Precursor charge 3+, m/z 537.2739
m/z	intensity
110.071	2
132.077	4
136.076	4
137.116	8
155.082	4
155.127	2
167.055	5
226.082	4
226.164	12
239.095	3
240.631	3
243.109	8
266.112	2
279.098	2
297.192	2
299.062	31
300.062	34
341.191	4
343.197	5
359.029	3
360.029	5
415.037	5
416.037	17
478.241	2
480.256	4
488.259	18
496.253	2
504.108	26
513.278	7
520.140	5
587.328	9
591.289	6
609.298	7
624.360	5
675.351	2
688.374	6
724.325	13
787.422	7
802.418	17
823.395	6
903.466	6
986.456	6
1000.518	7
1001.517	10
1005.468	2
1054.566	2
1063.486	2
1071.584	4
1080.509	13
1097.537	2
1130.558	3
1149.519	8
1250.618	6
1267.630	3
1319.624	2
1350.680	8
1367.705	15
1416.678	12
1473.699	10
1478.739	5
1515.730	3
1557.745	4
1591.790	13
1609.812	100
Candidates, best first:
  K[Label:13C(6)15N(2)]GPGLYYVDEHGTR[Label:13C(6)15N(4)] - 99%
Modifications: a heavy SILAC label on K1 and a heavy SILAC label on R14
Mass error: -1.0 ppm
Matched intensity: 39%
Bonds covered: 10 of 13
Protein match: Proteasome subunit beta type-8 (PSMB8, P28062)
Species: Homo sapiens
Observed mass: 1608.800 Da
Stretches of unproven order: G4-L5, G12-R14
Marked peaks:
1609.812 precursor
724.325 y6
1416.678 y12
1001.517 b9
1473.699 y13
1149.519 y9
787.422 b7
609.298 y5
986.456 y8
823.395 y7
591.289 y5-H2O
624.360 b6
343.197 y3
136.076 imm. Y
480.256 y4
1267.630 b11
1130.558 b10
240.631 y4^2
1319.624 y11
110.071 imm. H

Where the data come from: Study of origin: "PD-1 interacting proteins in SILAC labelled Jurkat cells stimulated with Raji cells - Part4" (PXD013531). Biological source: Homo sapiens. The study identifies proteins that interact with PD-1 in Jurkat T cells expressing Twin-Strep-tagged PD-1 after contact with SILAC heavy-labelled Raji B cells, expressing or lacking PD-L1, that present the superantigen SEE. Cells were analysed before stimulation and after 2 min of stimulation, in three independent replicates. Recorded for this sample: strain: Jurkat T cells with heavy-labelled Raji B cells; material: PD-1-OST affinity-purified complexes from cell lysate; extract: Strep-Tactin affinity purification. Proteins were cut into peptides with trypsin. Instrument | Orbitrap Fusion Lumos. Charge deconvolution was applied to those fragments whose charge was readable.